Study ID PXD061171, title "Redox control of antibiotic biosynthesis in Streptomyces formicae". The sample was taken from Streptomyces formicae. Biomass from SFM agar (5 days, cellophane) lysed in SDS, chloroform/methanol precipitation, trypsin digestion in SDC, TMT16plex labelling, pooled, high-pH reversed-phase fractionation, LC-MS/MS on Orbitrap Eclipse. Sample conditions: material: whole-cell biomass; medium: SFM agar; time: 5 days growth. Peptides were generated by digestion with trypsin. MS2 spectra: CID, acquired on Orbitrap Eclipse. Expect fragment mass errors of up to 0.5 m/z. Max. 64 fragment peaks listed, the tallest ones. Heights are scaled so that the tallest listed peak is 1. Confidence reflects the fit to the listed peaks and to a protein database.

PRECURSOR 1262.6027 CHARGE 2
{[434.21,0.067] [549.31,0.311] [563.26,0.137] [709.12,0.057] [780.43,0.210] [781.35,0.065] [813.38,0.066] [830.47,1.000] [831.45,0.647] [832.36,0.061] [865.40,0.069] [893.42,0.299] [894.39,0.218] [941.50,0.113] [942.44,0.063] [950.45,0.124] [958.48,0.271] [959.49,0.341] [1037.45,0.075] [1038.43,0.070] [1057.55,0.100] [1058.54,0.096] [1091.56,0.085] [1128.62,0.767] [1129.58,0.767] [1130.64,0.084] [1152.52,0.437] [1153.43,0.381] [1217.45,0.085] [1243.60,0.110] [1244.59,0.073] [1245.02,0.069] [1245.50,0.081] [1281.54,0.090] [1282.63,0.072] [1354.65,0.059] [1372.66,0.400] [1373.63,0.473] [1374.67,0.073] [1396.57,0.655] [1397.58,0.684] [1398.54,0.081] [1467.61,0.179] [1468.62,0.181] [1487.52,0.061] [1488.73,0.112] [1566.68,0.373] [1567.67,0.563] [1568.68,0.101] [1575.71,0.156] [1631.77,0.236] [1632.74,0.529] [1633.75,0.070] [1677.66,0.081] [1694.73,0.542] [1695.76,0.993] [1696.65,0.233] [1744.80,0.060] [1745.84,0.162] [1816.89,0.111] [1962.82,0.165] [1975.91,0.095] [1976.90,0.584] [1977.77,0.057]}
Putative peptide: (tmtpro)-EDC(cam)ALGSDEDAVQPGIFGPSR 99%
Mods: a TMTpro tag on the N-terminus and carbamidomethylation on C3 | Elemental formula: C100[13C]7H167N27[15N]2O39S | Error: +1.4 ppm | Explained intensity: 60% | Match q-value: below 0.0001 | From protein: Penicillin amidase (KY5_7669c, A0A291QME1) | Position in protein: 473-493
Annotation:
m/z 434.21: b1
m/z 549.31: b2
m/z 563.26: y5
m/z 780.43: b4
m/z 781.35: b4+i
m/z 813.38: y8-NH3
m/z 830.47: y8
m/z 831.45: y8+i
m/z 865.40: a5
m/z 893.42: b5
m/z 894.39: b5+i
m/z 941.50: y9-NH3
m/z 942.44: y9-NH3+i
m/z 950.45: b6
m/z 958.48: y9
m/z 1037.45: b7
m/z 1057.55: y10
m/z 1128.62: y11
m/z 1152.52: b8
m/z 1153.43: b8+i
m/z 1243.60: y12
m/z 1244.59: y12+i
m/z 1281.54: b9
m/z 1282.63: b9+i
m/z 1354.65: y13-H2O
m/z 1372.66: y13
m/z 1396.57: b10
m/z 1397.58: b10+i
m/z 1467.61: b11
m/z 1468.62: b11+i
m/z 1566.68: b12
m/z 1631.77: y16
m/z 1677.66: b13-NH3
m/z 1694.73: b13
m/z 1744.80: y17
m/z 1975.91: y19